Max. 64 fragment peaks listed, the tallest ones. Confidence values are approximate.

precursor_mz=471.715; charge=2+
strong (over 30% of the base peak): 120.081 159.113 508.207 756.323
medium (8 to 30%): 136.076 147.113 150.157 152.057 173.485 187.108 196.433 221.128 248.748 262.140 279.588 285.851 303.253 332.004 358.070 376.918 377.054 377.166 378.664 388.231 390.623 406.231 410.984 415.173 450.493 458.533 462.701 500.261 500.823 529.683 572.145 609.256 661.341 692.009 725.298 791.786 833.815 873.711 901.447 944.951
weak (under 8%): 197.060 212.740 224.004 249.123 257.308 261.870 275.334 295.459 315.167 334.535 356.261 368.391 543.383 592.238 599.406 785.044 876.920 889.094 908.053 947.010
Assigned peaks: {"imm. F": 120.08, "y1": 147.11, "a2": 159.11, "b2": 187.11, "int FT-CO": 221.13, "int FT": 249.12, "y2": 262.14, "y3": 377.17, "y6^2": 378.66, "y4": 508.21, "y5": 609.26, "y6": 756.32}
Shortlist:
  SVFTMDDK (prob. 99%)
Share of listed intensity explained: 42%
Cleavages seen: 6 of 7
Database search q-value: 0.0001
From protein: valine--tRNA ligase (CHLRE_12g537100v5, A0A2K3D577)
Position in protein: 465-472
Order not fixed by the main ion series: S1-V2

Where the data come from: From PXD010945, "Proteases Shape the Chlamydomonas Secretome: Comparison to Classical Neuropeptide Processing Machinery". Organism of origin: Chlamydomonas reinhardtii. Sample conditions: material: soluble secretome of mating gametes; extract: SDS-PAGE gel slice, tryptic digest. The digest was prepared with trypsin. Spectra were acquired on Orbitrap Fusion.